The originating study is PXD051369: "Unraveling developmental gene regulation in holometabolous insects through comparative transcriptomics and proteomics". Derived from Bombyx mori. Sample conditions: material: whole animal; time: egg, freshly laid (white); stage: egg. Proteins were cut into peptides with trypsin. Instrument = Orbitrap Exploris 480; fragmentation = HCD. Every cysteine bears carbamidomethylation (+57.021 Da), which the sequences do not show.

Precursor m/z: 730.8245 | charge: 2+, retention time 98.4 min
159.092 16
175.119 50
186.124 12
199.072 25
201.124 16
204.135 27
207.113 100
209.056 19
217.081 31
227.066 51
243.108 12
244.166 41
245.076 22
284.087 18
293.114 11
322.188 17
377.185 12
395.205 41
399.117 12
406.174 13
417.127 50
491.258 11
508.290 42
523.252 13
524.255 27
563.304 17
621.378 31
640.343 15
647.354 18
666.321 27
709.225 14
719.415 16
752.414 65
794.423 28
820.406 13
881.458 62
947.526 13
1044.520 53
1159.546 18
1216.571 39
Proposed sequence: (ac)-DSGDYEMILGYR (strong)
Modifications: acetylation on the N-terminus
Formula: C63H93N15O23S
Calculated mass: 1459.6289 Da
Explained intensity: 54%
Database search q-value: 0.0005
Source protein: glutamate dehydrogenase [NAD(P)(+)] (692939, Q2F5R4)
Organism: Bombyx mori
Neutral mass: 1459.634 Da
Fragment matches: y6 = 752.414 | y7 = 881.458 | y8 = 1044.520 | b2-18 = 227.066 | y1 = 175.119 | b4 = 417.127 | y4 = 508.290 | y3 = 395.205 | y10 = 1216.571 | y5 = 621.378 | a2 = 217.081 | b2 = 245.076 | b3-18 = 284.087 | y9 = 1159.546 | b4-18 = 399.117 | YE internal = 293.114 | y4-17 = 491.258